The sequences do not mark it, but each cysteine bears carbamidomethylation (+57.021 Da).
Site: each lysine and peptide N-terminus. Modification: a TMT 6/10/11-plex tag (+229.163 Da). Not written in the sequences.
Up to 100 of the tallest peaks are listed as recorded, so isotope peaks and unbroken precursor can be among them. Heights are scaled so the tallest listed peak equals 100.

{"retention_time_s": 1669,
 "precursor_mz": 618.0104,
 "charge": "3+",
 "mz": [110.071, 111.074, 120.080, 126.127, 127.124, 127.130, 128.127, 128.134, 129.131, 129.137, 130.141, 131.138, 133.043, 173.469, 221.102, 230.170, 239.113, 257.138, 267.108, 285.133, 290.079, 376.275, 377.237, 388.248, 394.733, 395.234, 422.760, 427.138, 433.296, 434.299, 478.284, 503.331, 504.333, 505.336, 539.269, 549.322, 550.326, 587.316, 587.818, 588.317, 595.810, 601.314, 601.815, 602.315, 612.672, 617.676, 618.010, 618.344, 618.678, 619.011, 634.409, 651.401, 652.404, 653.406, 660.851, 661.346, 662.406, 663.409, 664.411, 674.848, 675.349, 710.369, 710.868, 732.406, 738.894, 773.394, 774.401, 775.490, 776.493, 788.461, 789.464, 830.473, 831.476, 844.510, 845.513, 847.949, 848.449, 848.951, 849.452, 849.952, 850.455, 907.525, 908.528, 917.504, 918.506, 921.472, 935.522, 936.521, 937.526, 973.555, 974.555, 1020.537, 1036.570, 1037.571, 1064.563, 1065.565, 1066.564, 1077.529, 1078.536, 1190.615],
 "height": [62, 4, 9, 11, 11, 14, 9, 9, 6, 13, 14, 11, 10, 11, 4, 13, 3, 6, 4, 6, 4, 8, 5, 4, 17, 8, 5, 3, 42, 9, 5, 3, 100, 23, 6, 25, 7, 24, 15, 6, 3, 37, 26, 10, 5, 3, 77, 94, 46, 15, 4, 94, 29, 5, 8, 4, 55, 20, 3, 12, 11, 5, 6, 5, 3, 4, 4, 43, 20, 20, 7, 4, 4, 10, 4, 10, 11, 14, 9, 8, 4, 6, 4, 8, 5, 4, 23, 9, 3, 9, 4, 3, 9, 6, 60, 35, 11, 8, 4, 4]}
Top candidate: FTAILCEHFAGK
Certainty: very high, 99%
Mods: only the fixed ones
Molecular formula: C80[13C]8H136N18[15N]2O21S
Calculated mass: 1851.0119 Da
Explained intensity: 87%
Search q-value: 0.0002
Protein: threonine--tRNA ligase (CTHT_0048800, G0SB41)
Location: 648-659
Organism: Chaetomium thermophilum
Labelled peaks: 110.07 immonium H | 111.07 immonium H 13C | 120.08 immonium F | 126.13 tag reporter | 127.12 tag reporter | 127.13 tag reporter | 128.13 tag reporter | 128.13 tag reporter | 129.13 tag reporter | 129.14 tag reporter | 130.14 tag reporter | 131.14 tag reporter | 133.04 immonium C(cam) | 230.17 cleaved tag | 239.11 int EH-CO | 257.14 int HF-CO | 267.11 int EH | 285.13 int HF | 290.08 int CE | 376.28 y1 | 377.24 b1 | 394.73 y5^2 | 395.23 y5^2 13C | 427.14 int CEH | 433.30 y2 | 434.30 y2 13C | 478.28 b2 | 504.33 y3 | 505.34 y3 13C | 539.27 y7^2 | 549.32 b3 | 550.33 b3 13C | 595.81 y8^2 | 601.31 b8^2 | 601.82 b8^2 13C | 602.32 b8^2 13C2 | 618.01 precursor^3 | 618.34 precursor^3 13C | 618.68 precursor^3 13C2 | 619.01 precursor^3 13C3 | 634.41 a4 | 651.40 y4 | 652.40 y4 13C | 653.41 y4 13C2 | 662.41 b4 | 663.41 b4 13C | 664.41 b4 13C2 | 674.85 b9^2 | 675.35 b9^2 13C | 710.37 b10^2 | 710.87 b10^2 13C | 775.49 b5 | 776.49 b5 13C | 788.46 y5 | 789.46 y5 13C | 907.53 a6 | 908.53 a6 13C | 917.50 y6 | 918.51 y6 13C | 935.52 b6 | 936.52 b6 13C | 937.53 b6 13C2 | 1036.57 a7 | 1037.57 a7 13C | 1064.56 b7 | 1065.57 b7 13C | 1066.56 b7 13C2 | 1077.53 y7 | 1078.54 y7 13C | 1190.62 y8

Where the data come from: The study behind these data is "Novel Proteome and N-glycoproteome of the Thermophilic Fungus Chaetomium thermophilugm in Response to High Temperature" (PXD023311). Material from Thermochaetoides thermophila was analysed. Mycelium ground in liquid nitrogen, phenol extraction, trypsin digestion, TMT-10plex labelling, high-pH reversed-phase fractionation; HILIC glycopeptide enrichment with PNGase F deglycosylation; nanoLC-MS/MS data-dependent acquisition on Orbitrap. Sample conditions: strain: CGMCC 3.17990; material: mycelium; medium: CCM medium; time: 3 days growth; temperature: 30, 50 and 55 °C mixed in one TMT set; fraction: 3. The peptides come from proteins digested with trypsin. Instrument: Q Exactive Plus, HCD.